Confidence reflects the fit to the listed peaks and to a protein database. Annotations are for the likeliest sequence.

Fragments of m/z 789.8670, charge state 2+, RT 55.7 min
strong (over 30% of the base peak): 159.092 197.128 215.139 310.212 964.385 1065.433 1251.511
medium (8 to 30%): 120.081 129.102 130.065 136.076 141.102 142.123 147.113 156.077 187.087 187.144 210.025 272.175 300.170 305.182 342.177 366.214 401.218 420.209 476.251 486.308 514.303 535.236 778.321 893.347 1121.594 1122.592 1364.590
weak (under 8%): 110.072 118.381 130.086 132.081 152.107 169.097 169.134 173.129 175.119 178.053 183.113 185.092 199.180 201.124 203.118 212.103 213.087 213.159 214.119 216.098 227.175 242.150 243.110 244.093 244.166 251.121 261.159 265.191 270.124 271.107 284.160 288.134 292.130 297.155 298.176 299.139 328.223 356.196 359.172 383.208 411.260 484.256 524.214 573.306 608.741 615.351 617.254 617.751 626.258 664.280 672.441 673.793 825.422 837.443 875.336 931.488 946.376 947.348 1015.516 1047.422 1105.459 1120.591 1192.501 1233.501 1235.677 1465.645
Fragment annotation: 147.113 is y1 +K | 305.182 is y3 +GT | 420.209 is y4 +D | 535.236 is y5 +D | 664.280 is y6 +E | 778.321 is y7 +N | 893.347 is y8 +D | 964.385 is y9 +A | 1065.433 is y10 +T | 1251.511 is y11 +W | 626.258 is y11(2+) | 1364.590 is y12 +L | 1465.645 is y13 +T | 215.139 is b2 +LT | 328.223 is b3 +L | 514.303 is b4 +W | 615.351 is b5 +T | 129.102 is y1-18 | 130.086 is y1-17 | 875.336 is y8-18 | 946.376 is y9-18 | 1047.422 is y10-18 | 524.214 is y10-18(2+) | 1233.501 is y11-18 | 617.254 is y11-18(2+) | 617.751 is y11-17(2+) | 673.793 is y12-18(2+) | 197.128 is b2-18 | 310.212 is b3-18 | 187.144 is a2 | 486.308 is a4 | 216.098 is NE-28 internal | 244.093 is NE internal | 270.124 is WT-18 internal | 272.175 is LW-28 internal | 288.134 is WT internal | 300.170 is LW internal | 359.172 is WTA internal | 383.208 is TLW-18 internal | 401.218 is TLW internal | 159.092 is imm. W
Proposed peptides:
1) LTLWTADNEDDGTK, firm, 99%
Mods: none | Intensity explained: 68% | Bonds covered: 12 of 13 | From protein: 14-3-3 domain-containing protein (PLOB_00047453, A0ABN8PSX7) | Location: 235-248 | Species: Porites lobata | Residues the ladder does not order: G12-T13

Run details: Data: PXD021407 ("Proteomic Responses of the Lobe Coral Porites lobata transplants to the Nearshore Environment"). organism=Porites lobata. Conditions of this sample: material: coral fragment; extract: host S9 post-mitochondrial protein fraction, tryptic digest. Proteins were cut into peptides with trypsin. Mass spectrometer Q Exactive, fragmentation HCD.